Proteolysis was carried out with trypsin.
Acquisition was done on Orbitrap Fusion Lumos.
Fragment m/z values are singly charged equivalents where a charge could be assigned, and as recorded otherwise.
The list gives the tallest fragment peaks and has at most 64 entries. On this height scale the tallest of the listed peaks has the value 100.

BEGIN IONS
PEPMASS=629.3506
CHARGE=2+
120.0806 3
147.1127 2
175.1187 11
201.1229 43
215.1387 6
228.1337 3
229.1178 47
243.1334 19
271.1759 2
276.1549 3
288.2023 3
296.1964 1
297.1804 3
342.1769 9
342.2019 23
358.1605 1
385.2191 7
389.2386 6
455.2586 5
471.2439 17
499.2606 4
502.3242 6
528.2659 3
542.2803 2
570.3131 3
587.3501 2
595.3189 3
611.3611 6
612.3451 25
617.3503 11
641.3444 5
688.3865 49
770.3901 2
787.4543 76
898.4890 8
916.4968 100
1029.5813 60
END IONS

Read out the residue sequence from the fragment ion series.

Neutral mass 1256.687 Da (precursor m/z 629.3506, 2+).

Stepping through the y ions from the C-terminus, beginning from water plus a proton (19.018):
y1 147.1127: +128.0949 = K
y2 276.1549: +129.0422 = E
y3 389.2386: +113.0837 = L/I
y4 502.3242: +113.0856 = L/I
y5 617.3503: +115.0261 = D
y6 688.3865: +71.0362 = A
y7 787.4543: +99.0678 = V
y8 916.4968: +129.0425 = E
y9 1029.5813: +113.0845 = L/I
Going from the last y ion to the whole peptide (MH+): 228.11 = possibly D + L/I, or E + V, or M + P (order not shown)

For the b series, read from the N-terminus and start from a proton (1.007):
b2 229.1178: +228.1105 = possibly D + L/I, or E + V, or M + P (order not shown)
b3 342.2019: +113.0841 = L/I
b4 471.2439: +129.0420 = E
b5 570.3131: +99.0692 = V
b6 641.3444: +71.0313 = A

Reading, N- to C-terminus: {228.1105}LEVADLLEK (unresolved stretches are given as masses). Each L may be isoleucine.

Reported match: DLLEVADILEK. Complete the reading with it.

228.1105 = DL (calculated 228.111)
Whole peptide: calculated 1256.686 Da, measured 1256.687.

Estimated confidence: firm
Interpreted peaks:
ion	m/z
y(1)	147.1127
a(2)	201.1229
internal-LE-CO	215.1387
b(2)	229.1178
internal-LE	243.1334
y(2)	276.1549
b(3)	342.2019
y(3)	389.2386
b(4)	471.2439
y(4)	502.3242
b(5)	570.3131
y(5)	617.3503
b(6)	641.3444
y(6)	688.3865
y(7)	787.4543
y(8)-H2O	898.4890
y(8)	916.4968
y(9)	1029.5813